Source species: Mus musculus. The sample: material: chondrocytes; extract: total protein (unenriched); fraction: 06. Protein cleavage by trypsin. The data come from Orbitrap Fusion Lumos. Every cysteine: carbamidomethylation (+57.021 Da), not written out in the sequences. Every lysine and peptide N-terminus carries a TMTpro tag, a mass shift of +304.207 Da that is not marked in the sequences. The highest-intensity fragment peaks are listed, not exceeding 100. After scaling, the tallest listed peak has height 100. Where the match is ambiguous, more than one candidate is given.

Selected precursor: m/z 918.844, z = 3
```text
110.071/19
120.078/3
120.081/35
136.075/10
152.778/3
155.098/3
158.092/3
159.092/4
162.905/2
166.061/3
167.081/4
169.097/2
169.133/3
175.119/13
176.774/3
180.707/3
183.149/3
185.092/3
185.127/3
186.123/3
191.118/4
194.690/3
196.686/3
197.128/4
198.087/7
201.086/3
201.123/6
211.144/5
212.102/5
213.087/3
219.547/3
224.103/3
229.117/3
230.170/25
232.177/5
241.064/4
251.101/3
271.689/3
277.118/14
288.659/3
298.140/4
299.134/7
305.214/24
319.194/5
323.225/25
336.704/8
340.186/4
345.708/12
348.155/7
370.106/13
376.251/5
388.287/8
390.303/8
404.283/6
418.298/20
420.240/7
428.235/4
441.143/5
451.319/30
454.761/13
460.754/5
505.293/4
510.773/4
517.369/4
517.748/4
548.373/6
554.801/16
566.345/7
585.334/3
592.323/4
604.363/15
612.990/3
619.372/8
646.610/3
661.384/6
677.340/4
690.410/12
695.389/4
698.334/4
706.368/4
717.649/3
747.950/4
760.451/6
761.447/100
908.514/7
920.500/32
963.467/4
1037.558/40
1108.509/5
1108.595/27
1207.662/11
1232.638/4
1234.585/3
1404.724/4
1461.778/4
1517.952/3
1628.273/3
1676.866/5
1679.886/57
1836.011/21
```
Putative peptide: INSAAFEAVVVTNTIPQEDK, 99%
PTMs: only the fixed ones; Elemental formula: C110[13C]14H202N26[15N]4O39; Theoretical neutral mass: 2753.5097 Da; Organism: Mus musculus; Order not fixed by the main ion series: N2-S3, V10-I15, P16-Q17
What each peak is:
  761.447 b5
  1037.558 b7
  120.081 Imm-F
  920.500 y5
  451.319 y1
  1108.595 b8
  305.214 whole tag
  418.298 b1
  690.410 b4
  1207.662 b9
  619.372 b3
  390.303 a1
  566.345 y2
  908.514 b6
  348.155 internal-AFE
  460.754 y5²⁺
  695.389 y3